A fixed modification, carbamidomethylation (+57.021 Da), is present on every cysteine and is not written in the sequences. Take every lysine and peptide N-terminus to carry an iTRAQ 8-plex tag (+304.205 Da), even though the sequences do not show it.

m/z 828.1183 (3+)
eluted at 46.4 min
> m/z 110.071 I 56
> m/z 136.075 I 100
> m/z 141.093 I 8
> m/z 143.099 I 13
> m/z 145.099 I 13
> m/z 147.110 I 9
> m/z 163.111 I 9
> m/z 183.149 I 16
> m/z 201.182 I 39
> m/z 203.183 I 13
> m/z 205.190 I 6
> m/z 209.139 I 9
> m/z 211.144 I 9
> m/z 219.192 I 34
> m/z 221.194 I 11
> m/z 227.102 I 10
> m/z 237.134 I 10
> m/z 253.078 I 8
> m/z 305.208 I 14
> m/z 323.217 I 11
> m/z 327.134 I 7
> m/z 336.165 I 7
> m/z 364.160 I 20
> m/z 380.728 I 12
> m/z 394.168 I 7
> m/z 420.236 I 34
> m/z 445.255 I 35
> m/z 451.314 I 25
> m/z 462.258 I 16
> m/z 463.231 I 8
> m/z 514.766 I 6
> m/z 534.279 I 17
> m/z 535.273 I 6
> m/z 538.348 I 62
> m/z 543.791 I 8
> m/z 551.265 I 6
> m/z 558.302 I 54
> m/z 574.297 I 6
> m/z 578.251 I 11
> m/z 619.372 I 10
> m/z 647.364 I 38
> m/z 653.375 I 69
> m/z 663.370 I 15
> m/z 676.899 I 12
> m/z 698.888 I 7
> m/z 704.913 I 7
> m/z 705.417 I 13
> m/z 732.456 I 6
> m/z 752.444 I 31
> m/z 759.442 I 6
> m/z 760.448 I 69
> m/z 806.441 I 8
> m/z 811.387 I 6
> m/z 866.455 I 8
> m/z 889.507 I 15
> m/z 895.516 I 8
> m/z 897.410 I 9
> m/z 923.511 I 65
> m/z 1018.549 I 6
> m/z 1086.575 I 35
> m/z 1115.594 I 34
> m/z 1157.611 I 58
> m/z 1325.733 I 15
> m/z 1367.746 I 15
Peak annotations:
y_1 +K	451.31
y_2 +S	538.35
y_3 +N[Deamidated]	653.38
y_4 +V	752.44
y_5 +H	889.51
y_5 2+	445.26
y_6 +E	1018.55
y_7 +P	1115.59
y_7 2+	558.30
y_9 +PL	1325.73
y_9 2+	663.37
y_10 2+ +A	698.89
b_1 +D	420.24
b_2 +N	534.28
b_3 +L	647.36
b_4 +L	760.45
b_5 +Y	923.51
b_6 +Y	1086.58
b_7 +A	1157.61
b_9 +PL	1367.75
a_3	619.37
a_4	732.46
a_5	895.52
internal PL-CO	183.15
internal HV-CO	209.14
internal PL	211.14
internal PE	227.10
internal HV	237.13
internal YY	327.13
internal PEH	364.16
internal PEHV	463.23
internal PLPEH	574.30
internal PEHVN[Deamidated]	578.25
immonium H	110.07
immonium Y	136.08
Assignment: DNLLYYAPLPEHVN[Deamidated]SK
P(correct): 0.99
Mods: deamidation on N14; Theoretical neutral mass: 2481.3365 Da; Backbone bonds with an ion: 14 of 15; From protein: Prolyl endopeptidase (C7M84_022428, A0A423U6S1); Protein positions: 304-319; Observed mass: 2481.333 Da; Order not fixed by the main ion series: P8-L9

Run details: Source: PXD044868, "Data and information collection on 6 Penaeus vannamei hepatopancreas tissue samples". Sample organism: Penaeus vannamei. Sample conditions: material: hepatopancreas; treatment: white spot syndrome virus infection; time: 12 h post infection. For digestion, trypsin was used. Run on Q Exactive HF.